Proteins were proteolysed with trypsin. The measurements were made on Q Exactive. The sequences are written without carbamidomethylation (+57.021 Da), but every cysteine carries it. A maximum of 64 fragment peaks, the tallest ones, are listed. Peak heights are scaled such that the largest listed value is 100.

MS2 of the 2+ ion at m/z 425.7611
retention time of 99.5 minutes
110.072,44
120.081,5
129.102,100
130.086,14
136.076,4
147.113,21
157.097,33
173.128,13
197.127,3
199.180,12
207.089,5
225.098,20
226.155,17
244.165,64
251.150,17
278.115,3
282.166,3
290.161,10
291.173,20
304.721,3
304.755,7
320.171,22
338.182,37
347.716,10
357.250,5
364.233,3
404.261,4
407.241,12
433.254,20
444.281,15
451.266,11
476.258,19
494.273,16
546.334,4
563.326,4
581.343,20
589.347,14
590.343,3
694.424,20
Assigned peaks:
147.113 → y1 +K
244.165 → y2 +P
357.250 → y3 +I
444.281 → y4 +S
581.343 → y5 +H
291.173 → y5++
694.424 → y6 +L
347.716 → y6++
157.097 → b1 +(+43.01)-I
407.241 → b3 +LH
494.273 → b4 +S
130.086 → y1-NH3
226.155 → y2-H2O
563.326 → y5-H2O
282.166 → y5-H2O++
476.258 → b4-H2O
589.347 → b5-H2O
129.102 → a1
207.089 → internal-HS-H2O
225.098 → internal-HS
251.150 → internal-LH
320.171 → internal-LHS-H2O
338.182 → internal-LHS
451.266 → internal-LHSI
110.072 → immonium H
Ranked matches: {"(+43.01)-ILHSIPK": "probable"}
Elemental formula: C39H67N11O10; Monoisotopic mass: 849.5072 Da; Mass error: +0.5 ppm; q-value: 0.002; Neutral mass: 849.508 Da